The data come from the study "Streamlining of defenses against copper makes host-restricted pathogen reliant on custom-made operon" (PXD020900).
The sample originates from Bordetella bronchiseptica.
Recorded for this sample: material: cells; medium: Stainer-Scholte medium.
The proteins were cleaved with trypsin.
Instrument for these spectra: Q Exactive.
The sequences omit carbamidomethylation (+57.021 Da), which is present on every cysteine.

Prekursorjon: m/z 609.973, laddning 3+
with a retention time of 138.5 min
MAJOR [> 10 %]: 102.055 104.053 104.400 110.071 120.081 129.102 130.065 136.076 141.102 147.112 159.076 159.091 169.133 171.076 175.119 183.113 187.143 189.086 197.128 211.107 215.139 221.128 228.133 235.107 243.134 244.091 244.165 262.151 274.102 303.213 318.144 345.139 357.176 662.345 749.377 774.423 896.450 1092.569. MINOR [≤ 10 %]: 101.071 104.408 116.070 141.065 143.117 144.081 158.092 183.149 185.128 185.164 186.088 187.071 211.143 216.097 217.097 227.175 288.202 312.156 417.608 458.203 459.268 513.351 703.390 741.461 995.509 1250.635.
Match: LESTFSAPVFSTEEKR 0.99
Cleavages seen: 9 of 15; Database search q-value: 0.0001; Protein: oxoglutarate dehydrogenase (succinyl-transferring) (sucA, A0ABR4RIU2); Position in protein: 194-209; Protein's organism: Bordetella bronchiseptica; Measured neutral mass: 1826.897 Da; Order not shown by the fragments: L1-E2, S3-F5, S6-A7, T12-E14
Fragment matches:
120.081  imm F
215.139  a2
1092.569  y9
175.119  y1
243.134  b2
896.450  y7
102.055  imm E
749.377  y6
303.213  y2
662.345  y5
1250.635  y11
995.509  y8
158.092  y1-NH3
312.156  b3-H2O